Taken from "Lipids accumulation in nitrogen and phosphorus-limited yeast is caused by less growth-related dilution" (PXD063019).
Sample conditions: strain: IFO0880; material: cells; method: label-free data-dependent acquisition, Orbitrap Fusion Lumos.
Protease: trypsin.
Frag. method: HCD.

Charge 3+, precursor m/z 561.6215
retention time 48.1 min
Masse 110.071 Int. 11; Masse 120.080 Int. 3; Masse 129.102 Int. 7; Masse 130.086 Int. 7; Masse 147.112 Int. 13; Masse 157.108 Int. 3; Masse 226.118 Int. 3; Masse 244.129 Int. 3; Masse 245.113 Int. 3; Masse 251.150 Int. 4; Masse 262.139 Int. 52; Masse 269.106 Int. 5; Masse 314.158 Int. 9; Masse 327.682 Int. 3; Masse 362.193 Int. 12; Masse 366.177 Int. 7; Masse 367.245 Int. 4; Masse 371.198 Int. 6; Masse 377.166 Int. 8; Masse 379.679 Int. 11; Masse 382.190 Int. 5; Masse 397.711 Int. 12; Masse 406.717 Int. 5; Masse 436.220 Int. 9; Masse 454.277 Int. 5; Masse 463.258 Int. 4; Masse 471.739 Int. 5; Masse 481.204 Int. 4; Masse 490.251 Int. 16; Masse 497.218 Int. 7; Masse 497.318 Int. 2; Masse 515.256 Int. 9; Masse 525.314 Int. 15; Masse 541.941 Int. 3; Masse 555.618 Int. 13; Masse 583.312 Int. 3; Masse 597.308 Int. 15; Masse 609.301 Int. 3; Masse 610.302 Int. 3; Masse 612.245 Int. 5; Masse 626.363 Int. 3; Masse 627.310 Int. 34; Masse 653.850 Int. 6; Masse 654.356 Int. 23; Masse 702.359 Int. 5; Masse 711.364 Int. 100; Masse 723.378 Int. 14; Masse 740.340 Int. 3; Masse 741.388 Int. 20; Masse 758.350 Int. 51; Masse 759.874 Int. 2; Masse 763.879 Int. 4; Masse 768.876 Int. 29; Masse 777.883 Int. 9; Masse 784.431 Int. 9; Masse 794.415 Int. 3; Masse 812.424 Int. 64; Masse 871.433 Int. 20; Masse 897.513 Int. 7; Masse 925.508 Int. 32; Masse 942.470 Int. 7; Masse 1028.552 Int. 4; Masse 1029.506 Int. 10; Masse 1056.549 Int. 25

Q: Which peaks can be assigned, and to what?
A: 110.071 -> H immonium; 129.102 -> y1-H2O; 130.086 -> y1-NH3; 147.112 -> y1; 244.129 -> y2-H2O; 245.113 -> y2-NH3; 251.150 -> int HL; 262.139 -> y2; 269.106 -> int MH; 314.158 -> y5²⁺; 327.682 -> b6²⁺; 362.193 -> b7-H2O²⁺; 366.177 -> int HLD; 367.245 -> b3; 371.198 -> b7²⁺; 377.166 -> y3; 379.679 -> y6²⁺; 382.190 -> int IMH; 397.711 -> b8-H2O²⁺; 406.717 -> b8²⁺; 436.220 -> y7²⁺; 454.277 -> b4; 463.258 -> b9²⁺; 471.739 -> y8²⁺; 481.204 -> int HLDD; 490.251 -> y4; 497.218 -> int MHLD; 497.318 -> a5; 515.256 -> y9²⁺; 525.314 -> b5; 555.618 -> p-H2O³⁺; 597.308 -> b11²⁺; 609.301 -> y5-H2O; 626.363 -> a6; 627.310 -> y5; 653.850 -> b12²⁺; 654.356 -> b6; 702.359 -> b13-H2O²⁺; 711.364 -> b13²⁺; 723.378 -> b7-H2O; 740.340 -> y6-H2O; 741.388 -> b7; 758.350 -> y6; 759.874 -> b14-H2O²⁺; 763.879 -> y14²⁺; 768.876 -> b14²⁺; 784.431 -> a8; 794.415 -> b8-H2O; 812.424 -> b8; 871.433 -> y7; 897.513 -> a9; 925.508 -> b9; 942.470 -> y8; 1028.552 -> a10; 1029.506 -> y9; 1056.549 -> b10

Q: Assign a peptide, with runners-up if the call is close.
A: RPISAESAIMHLDDK
Estimated confidence: confident
Alternative assignments: none close

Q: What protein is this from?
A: Clathrin heavy chain (FGENESH: predicted gene_5.177, A0A0K3CHW1, Rhodotorula toruloides), residues 63 to 77 (other genes whose proteins hold it: 2).

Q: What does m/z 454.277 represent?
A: Ion: b4. m/z: 454.277. Corresponds to the first 4 residues (RPIS), charge 1+.

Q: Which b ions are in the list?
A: b3, b4, b5, b6, b7, b8, b9, b10, b11, b12, b13 and b14.

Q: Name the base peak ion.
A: m/z 711.364 corresponds to b13²⁺, i.e. the first 13 residues (RPISAESAIMHLD), charge 2+.